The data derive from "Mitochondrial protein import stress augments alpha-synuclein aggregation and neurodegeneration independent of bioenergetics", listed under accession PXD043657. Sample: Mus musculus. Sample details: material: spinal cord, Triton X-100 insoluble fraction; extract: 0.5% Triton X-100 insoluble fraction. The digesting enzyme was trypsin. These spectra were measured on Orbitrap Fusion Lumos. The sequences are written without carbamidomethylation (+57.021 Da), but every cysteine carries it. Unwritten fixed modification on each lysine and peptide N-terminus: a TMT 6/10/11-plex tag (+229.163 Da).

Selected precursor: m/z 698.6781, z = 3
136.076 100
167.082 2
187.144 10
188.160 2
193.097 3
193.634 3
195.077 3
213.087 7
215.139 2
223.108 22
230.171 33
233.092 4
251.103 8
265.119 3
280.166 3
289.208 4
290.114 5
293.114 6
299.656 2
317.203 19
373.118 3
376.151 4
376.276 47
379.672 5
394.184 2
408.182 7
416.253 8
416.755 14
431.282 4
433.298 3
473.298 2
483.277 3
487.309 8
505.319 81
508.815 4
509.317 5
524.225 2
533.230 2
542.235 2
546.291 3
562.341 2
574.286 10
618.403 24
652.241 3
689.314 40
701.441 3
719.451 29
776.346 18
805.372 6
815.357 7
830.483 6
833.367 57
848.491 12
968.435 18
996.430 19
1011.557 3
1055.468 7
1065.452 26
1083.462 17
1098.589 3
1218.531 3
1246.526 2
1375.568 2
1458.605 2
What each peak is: [(376.276, "y1+"), (505.319, "y2+"), (618.403, "y3+"), (719.451, "y4+"), (848.491, "y5+"), (1011.557, "y6+"), (1098.589, "y7+"), (317.203, "b1+"), (574.286, "b3+"), (689.314, "b4+"), (776.346, "b5+"), (833.367, "b6+"), (996.430, "b7+"), (1083.462, "b8+"), (1246.526, "b9+"), (1375.568, "b10+"), (487.309, "y2-H2O+"), (701.441, "y4-H2O+"), (830.483, "y5-H2O+"), (815.357, "b6-H2O+"), (1065.452, "b8-H2O+"), (1458.605, "b11-H2O+"), (289.208, "a1+"), (546.291, "a3+"), (805.372, "a6+"), (968.435, "a7+"), (1055.468, "a8+"), (1218.531, "a9+"), (187.144, "int(TI-CO)"), (215.139, "int(TI)"), (223.108, "int(YS-CO)"), (233.092, "int(YS-H2O)"), (251.103, "int(YS)"), (265.119, "int(YE-CO)"), (293.114, "int(YE)"), (373.118, "int(PCD)"), (136.076, "immonium Y"), (230.171, "cleaved tag")]
Hits:
1. SPCDSGYSYETIEK: 0.99
Formula: C85[13C]8H142N18[15N]2O32S
Mass error: +4.6 ppm
Share of listed intensity explained: 87%
Bonds covered: 12 of 13
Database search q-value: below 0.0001
From protein: Microtubule-associated protein 1B (Map1b, P14873)
Protein's organism: Mus musculus
Measured neutral mass: 2093.012 Da